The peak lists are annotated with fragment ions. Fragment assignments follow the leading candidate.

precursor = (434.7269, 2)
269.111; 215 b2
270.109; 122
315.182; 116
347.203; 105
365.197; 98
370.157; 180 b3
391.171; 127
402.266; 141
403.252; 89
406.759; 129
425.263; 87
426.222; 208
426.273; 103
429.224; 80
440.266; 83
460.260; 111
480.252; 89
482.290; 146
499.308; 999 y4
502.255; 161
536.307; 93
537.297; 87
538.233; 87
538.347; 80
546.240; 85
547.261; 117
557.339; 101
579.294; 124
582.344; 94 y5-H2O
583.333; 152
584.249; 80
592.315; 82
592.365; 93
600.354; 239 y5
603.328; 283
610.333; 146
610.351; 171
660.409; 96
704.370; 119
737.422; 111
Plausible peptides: {"MHTPINR": 0.50}
Neutral mass: 867.439 Da

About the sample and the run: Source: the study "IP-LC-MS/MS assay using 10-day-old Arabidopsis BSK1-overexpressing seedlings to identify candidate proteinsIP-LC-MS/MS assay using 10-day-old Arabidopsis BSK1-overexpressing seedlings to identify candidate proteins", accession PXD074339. Source organism: Arabidopsis thaliana. Enzyme: trypsin. Which instrument and fragmentation? timsTOF Pro and CID.